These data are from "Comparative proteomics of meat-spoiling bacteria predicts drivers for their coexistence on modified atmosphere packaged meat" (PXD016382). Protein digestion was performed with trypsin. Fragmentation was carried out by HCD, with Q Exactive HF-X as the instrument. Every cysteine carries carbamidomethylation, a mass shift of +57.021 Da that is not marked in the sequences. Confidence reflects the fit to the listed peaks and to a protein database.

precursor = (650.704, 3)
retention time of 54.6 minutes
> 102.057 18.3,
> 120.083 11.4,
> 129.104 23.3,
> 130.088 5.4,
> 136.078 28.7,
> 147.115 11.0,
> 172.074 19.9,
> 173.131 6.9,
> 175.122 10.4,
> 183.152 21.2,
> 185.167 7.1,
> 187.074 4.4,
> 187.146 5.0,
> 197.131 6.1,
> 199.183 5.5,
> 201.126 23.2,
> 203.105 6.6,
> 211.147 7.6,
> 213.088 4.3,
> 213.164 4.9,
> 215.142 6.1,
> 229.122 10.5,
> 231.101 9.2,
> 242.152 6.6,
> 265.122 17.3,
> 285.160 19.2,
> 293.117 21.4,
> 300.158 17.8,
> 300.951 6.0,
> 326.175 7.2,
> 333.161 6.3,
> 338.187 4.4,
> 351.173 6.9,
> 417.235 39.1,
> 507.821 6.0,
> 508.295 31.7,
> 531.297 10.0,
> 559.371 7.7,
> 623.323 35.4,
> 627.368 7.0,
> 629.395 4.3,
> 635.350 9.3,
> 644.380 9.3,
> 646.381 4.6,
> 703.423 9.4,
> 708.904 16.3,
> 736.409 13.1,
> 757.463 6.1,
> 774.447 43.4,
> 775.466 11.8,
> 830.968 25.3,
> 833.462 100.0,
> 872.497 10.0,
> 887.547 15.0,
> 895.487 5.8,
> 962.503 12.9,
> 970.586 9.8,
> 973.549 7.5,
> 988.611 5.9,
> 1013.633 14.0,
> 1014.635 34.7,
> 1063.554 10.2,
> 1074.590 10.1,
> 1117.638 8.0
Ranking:
1. KIAFVSGALTEPIN[+0.9840]GIYR - high
Chemical formula: C90H144N22O26; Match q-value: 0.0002; Protein match: Catabolite control protein A (ccpA, A0A4R9CF12); Protein positions: 182-199; Taxon: Carnobacterium divergens; Measured neutral mass: 1949.090 Da
Peak annotations: 102.06 is imm. E, 120.08 is imm. F, 136.08 is imm. Y, 175.12 is y1, 183.15 is PI-CO internal, 187.15 is LT-CO internal, 197.13 is LT-H2O internal, 201.13 is IN[+0.9840]-CO internal, 203.11 is TE-CO internal, 211.15 is PI internal, 213.09 is TE-H2O internal, 215.14 is LT internal, 229.12 is IN[+0.9840] internal, 231.10 is TE internal, 242.15 is GAL internal, 326.18 is PIN[+0.9840] internal, 338.19 is y2, 417.24 is y7(2+), 508.30 is y4, 559.37 is b5, 623.32 is y5, 703.42 is b7, 736.41 is y6, 833.46 is y7, 887.55 is b9, 962.50 is y8, 970.59 is b10-H2O, 1063.55 is y9, 1117.64 is b11